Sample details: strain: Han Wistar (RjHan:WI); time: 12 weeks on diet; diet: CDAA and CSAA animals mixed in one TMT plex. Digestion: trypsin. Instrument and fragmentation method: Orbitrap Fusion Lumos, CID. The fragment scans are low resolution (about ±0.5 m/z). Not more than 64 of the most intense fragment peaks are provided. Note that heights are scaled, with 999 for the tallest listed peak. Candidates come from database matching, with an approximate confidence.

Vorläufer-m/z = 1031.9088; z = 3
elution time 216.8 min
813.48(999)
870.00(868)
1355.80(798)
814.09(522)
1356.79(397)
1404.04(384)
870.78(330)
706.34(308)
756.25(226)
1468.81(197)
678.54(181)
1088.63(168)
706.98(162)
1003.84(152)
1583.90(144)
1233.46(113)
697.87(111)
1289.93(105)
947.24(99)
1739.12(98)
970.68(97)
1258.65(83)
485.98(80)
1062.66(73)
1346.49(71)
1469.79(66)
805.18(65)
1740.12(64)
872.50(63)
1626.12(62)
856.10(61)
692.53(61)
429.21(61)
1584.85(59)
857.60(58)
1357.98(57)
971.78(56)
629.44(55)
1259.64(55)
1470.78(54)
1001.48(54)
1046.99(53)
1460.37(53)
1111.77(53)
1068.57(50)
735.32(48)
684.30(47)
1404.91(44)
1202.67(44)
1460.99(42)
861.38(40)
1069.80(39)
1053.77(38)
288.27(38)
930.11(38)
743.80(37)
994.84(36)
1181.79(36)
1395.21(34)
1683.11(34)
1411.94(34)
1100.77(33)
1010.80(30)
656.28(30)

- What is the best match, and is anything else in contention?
  [TMT6plex]-K[TMT6plex]GVNLPNTEVDLPGLSEQDLLDLR, 0.99

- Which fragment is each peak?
  y2 +LR 288.27
y5 +LLD 629.44
y7 +QD 872.50
y8 +E 1001.48
y9 +S 1088.63
y11 +GL 1258.65
y12 +P 1355.80
y12++ 678.54
y13 +L 1468.81
y14 +D 1583.90
y19++ 1062.66
b4 857.60
b5 +L 970.68
b5++ 485.98
b7 +PN 1181.79
b9 +TE 1411.94
b9++ 706.34
b10++ +V 756.25
b11 +D 1626.12
b11++ 813.48
b12 +L 1739.12
b12++ 870.00
b14++ +PG 947.24
b15++ +L 1003.84
b17++ +SE 1111.77
b19++ +QD 1233.46
b20++ +L 1289.93
b21++ +L 1346.49
b22++ +D 1404.04
b23++ +L 1460.37
y19-H2O++ 1053.77
b15-H2O++ 994.84
b5 isotope 971.78
y11 isotope 1259.64
y12 isotope 1356.79
y13 isotope 1469.79
y14 isotope 1584.85
b12 isotope 1740.12

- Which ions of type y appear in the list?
  y2, y5, y7, y8, y9, y11, y12, y13, y14 and y19.

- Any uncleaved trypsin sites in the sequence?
  Number missed: 1, directly after K1.